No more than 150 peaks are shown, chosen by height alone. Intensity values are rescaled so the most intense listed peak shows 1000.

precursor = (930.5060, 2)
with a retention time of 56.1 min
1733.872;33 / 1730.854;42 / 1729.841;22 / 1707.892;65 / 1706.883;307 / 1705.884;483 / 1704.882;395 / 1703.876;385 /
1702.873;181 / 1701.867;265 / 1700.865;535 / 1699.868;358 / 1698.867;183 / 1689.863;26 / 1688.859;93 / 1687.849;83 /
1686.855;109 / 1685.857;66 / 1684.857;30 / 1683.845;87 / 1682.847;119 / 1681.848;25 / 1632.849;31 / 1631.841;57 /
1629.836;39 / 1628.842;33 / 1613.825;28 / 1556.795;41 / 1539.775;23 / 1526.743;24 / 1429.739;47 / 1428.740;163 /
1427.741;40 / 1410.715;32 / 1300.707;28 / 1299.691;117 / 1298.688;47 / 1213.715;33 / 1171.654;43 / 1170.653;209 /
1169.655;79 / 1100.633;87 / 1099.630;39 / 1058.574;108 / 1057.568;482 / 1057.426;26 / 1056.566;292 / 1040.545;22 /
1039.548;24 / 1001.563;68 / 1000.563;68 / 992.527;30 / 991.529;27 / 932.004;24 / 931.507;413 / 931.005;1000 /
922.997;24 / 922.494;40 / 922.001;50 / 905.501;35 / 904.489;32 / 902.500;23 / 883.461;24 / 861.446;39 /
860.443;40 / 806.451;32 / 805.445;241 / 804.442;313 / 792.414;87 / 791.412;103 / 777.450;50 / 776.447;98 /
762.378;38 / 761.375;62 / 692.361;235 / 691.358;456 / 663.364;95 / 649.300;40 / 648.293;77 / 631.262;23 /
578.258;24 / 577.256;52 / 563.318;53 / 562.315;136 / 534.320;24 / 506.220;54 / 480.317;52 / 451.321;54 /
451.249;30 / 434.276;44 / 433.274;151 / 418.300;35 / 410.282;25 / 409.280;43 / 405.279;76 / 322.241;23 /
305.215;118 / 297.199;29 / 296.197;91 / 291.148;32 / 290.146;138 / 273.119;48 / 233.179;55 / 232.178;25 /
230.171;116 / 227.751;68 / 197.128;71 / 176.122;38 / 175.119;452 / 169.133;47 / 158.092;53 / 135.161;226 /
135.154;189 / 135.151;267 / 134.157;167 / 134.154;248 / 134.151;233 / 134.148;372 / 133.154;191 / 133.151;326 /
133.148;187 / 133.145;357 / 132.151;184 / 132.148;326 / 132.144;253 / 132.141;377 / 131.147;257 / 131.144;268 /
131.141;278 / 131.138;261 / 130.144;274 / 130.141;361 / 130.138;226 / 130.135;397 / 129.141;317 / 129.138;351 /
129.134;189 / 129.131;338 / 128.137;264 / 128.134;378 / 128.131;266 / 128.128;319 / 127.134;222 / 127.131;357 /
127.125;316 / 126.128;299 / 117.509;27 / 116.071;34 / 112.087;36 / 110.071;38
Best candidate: [TMTpro]-QEEIPVVIAASEDR [99%]
Elemental formula: C74[13C]7H135N19[15N]2O28
Precursor mass error: +0.7 ppm
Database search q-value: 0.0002
Source protein: Glycosyltransferase 8 domain-containing protein 1 (GLT8D1, Q68CQ7)
Location: 63-76
Taxon: Homo sapiens
Peak labels:
mz,ion
112.087,R-NH3 immonium
126.128,reporter
127.125,reporter
127.131,reporter
127.134,reporter
128.128,reporter
128.131,reporter
128.134,reporter
128.137,reporter
129.131,reporter
129.134,reporter
129.138,reporter
129.141,reporter
130.135,reporter
130.138,reporter
130.141,reporter
130.144,reporter
131.138,reporter
131.141,reporter
131.144,reporter
131.147,reporter
132.141,reporter
132.144,reporter
132.148,reporter
132.151,reporter
133.145,reporter
133.148,reporter
133.151,reporter
133.154,reporter
134.148,reporter
134.151,reporter
134.154,reporter
134.157,reporter
135.151,reporter
135.154,reporter
135.161,reporter
158.092,y1-NH3
175.119,y1
176.122,y1 M+1
273.119,y2-NH3
290.146,y2
291.148,y2 M+1
296.197,int(PVV)
297.199,int(PVV) M+1
305.215,tag ion
405.279,a1
409.280,int(IPVV)
410.282,int(IPVV) M+1
433.274,b1
434.276,b1 M+1
480.317,int(PVVIA)
506.220,y4
534.320,a2
562.315,b2
563.318,b2 M+1
577.256,y5
578.258,y5 M+1
631.262,y6-NH3
648.293,y6
649.300,y6 M+1
663.364,a3
691.358,b3
692.361,b3 M+1
761.375,y7
762.378,y7 M+1
776.447,a4
777.450,a4 M+1
804.442,b4
805.445,b4 M+1
806.451,b4 M+2
860.443,y8
861.446,y8 M+1
1000.563,b6
1001.563,b6 M+1
1039.548,y10-NH3
1040.545,y10-NH3 M+1
1056.566,y10
1099.630,b7
1169.655,y11
1298.688,y12
1410.715,y13-NH3
1427.741,y13

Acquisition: Derived from Homo sapiens. Recorded for this sample: material: cells. Protease for the digest: trypsin. Fragmentation type: HCD.